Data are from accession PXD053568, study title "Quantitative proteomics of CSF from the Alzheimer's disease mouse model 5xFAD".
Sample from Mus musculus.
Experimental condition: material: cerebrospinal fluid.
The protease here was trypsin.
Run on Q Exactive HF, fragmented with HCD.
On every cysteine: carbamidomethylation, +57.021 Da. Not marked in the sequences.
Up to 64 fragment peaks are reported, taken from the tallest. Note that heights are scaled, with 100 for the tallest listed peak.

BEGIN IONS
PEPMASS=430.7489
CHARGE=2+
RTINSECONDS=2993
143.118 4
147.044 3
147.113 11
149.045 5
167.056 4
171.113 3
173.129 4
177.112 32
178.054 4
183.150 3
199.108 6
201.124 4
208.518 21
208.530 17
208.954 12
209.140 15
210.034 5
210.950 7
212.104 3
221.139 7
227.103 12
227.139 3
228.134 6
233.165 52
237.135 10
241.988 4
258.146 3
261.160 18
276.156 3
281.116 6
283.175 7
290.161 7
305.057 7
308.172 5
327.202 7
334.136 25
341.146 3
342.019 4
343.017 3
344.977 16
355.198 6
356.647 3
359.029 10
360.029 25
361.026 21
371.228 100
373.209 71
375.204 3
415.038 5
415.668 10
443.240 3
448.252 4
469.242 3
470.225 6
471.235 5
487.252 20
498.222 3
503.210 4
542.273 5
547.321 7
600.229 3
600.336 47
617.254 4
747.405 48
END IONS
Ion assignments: [(147.113, "y1+ +K"), (276.156, "y2+ +E"), (373.209, "y3+ +P"), (487.252, "y4+ +N"), (600.336, "y5+ +L"), (747.405, "y6+ +F"), (261.160, "b2+ +IF"), (258.146, "y2-H2O+"), (355.198, "y3-H2O+"), (469.242, "y4-H2O+"), (470.225, "y4-NH3+"), (233.165, "a2+"), (341.146, "int(NPE)"), (375.204, "int(FLN)")]
ID: IFLNPEK
Probability: 99%
Other contenders: n/a
PTMs: none
Error: +3.4 ppm
Explained intensity: 38%
Cleavages seen: 6 of 6
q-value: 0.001
Neutral mass: 859.483 Da